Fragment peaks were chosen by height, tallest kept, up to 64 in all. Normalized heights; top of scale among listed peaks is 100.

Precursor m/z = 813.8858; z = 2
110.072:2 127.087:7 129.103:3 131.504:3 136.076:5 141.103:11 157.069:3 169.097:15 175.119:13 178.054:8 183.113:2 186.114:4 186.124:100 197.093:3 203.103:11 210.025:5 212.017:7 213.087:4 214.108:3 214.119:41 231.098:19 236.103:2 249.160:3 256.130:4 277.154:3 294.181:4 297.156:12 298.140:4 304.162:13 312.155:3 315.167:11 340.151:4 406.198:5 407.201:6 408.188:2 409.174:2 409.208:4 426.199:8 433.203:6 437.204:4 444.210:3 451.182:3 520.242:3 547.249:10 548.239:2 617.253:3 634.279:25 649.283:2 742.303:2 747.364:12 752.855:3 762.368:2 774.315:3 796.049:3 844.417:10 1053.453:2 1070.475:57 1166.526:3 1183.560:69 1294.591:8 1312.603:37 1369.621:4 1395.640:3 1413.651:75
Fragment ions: a2 (186.124), y12 (1413.651), y10 (1183.560), y9 (1070.475), b2 (214.119), y11 (1312.603), y5 (634.279), int TE (231.098), y2 (304.162), y1 (175.119), b3-H2O (297.156), y6 (747.364), int TE-CO (203.103), b3 (315.167), y4 (547.249), y7 (844.417), b4-H2O (426.199), y11-H2O (1294.591), y3 (433.203), int LN(-17.03)EP (437.204), int ELN(-17.03) (340.151), int TE-H2O (213.087), b3-NH3 (298.140), y12-H2O (1395.640), b4 (444.210), y10-NH3 (1166.526), y5-NH3 (617.253), b2-NH3 (197.093), y9-NH3 (1053.453)
Best hit: NVTELN(-17.03)EPLSNEER (confidence 75%)

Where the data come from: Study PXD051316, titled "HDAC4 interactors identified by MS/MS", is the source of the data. The sample material stems from Homo sapiens. Recorded for this sample: strain: SK-LMS-1; material: cell lysate; genotype: HDAC4-GFP expression; treatment: HDAC4-GFP pull-down (GFP-Trap beads); extract: immunoprecipitate, in-gel trypsin digest; method: nano LC-MS/MS, Top20 data-dependent acquisition. enzyme=trypsin. The fragmentation method was HCD.